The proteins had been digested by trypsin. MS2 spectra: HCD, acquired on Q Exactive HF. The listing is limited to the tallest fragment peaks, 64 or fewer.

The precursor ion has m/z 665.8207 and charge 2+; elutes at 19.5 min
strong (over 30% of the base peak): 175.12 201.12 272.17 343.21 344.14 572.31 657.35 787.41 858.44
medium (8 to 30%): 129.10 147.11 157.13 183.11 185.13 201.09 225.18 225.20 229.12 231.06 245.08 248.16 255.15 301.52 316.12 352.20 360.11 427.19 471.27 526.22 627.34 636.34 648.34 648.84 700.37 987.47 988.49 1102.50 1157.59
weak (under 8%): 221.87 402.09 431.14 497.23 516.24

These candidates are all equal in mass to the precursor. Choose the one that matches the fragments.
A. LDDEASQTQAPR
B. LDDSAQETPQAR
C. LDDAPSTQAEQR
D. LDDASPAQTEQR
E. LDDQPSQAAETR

Option: A; peptide: LDDEASQTQAPR.

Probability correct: 0.99
Identified fragments: y7 (787.41), y8 (858.44), y1 (175.12), y5 (572.31), y3 (343.21), b3 (344.14), a2 (201.12), y2 (272.17), b2 (229.12), int. DE (245.08), y6 (700.37), y10 (1102.50), y9 (987.47), y4 (471.27), int. DEA (316.12), int. EA (201.09), int. DD (231.06), y2-NH3 (255.15), b5-H2O (526.22), int. DDEA (431.14)